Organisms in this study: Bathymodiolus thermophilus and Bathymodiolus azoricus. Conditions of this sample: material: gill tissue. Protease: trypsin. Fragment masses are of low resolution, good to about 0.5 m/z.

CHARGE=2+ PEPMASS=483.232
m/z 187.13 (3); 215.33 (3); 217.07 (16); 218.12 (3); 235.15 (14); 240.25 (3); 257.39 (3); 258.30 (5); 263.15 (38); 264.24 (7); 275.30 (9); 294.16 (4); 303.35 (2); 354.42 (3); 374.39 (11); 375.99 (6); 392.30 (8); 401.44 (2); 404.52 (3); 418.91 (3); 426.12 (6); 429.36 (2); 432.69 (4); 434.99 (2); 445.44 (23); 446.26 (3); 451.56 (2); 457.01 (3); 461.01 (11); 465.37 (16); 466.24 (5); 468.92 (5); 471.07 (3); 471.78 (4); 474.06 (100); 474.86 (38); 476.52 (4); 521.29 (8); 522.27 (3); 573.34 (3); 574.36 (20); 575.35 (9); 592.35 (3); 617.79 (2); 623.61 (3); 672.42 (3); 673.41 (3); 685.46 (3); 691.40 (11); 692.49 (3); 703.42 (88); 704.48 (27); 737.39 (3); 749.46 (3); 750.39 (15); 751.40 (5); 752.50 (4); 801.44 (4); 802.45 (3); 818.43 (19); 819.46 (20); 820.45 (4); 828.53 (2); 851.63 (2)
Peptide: FDEEAVQK
P(correct): 99%
Explained intensity: 65% | Cleavages seen: 7 of 7 | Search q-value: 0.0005
Annotated peaks:
mz,ion
474.06,prec-H2O++
703.42,y6
263.15,b2
704.48,y6 isotope
445.44,y4
574.36,y5 or b5-H2O
819.46,b7
818.43,y7
235.15,a2
374.39,y3
691.40,b6
275.30,y2
392.30,b3
521.29,b4
258.30,y2-NH3
820.45,b7 isotope
446.26,y4 isotope
592.35,b5
522.27,b4 isotope
673.41,b6-H2O
692.49,b6 isotope
685.46,y6-H2O